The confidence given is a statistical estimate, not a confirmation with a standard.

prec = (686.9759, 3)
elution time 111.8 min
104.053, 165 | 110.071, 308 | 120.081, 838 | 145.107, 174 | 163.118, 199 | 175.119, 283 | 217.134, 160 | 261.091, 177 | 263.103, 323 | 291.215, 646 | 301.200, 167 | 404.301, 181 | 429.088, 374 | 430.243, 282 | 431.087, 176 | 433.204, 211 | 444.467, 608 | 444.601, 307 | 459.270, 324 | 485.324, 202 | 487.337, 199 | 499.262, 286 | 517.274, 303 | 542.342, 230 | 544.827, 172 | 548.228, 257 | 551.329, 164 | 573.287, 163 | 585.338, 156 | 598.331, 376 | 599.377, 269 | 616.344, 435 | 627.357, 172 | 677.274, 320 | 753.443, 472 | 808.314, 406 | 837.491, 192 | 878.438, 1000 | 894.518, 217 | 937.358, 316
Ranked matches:
* (itraq4)-GVESVFDIMEMEDEER, 99%
Modifications: an iTRAQ 4-plex tag on the N-terminus; Precursor mass error: +0.7 ppm; Matched intensity: 50%; Protein: U5 small nuclear ribonucleoprotein 200 kDa helicase (SNRNP200, O75643); Taxon: Homo sapiens; Precursor neutral mass: 2057.906 Da
Fragment matches: 104.05 [immonium M] | 120.08 [immonium F] | 175.12 [y1+] | 261.09 [internal ME] | 263.10 [internal FD] | 301.20 [b2+] | 430.24 [b3+] | 433.20 [y3+] | 499.26 [b4-H2O+] | 517.27 [b4+] | 548.23 [y4+] | 598.33 [b5-H2O+] | 616.34 [b5+] | 677.27 [y5+] | 808.31 [y6+] | 878.44 [b7+] | 937.36 [y7+]

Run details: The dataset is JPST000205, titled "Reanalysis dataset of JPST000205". Origin (species): Homo sapiens. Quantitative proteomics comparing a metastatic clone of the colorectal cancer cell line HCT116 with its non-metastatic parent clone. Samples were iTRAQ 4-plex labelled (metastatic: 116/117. Digest: trypsin. Spectra were acquired on LTQ Orbitrap Velos.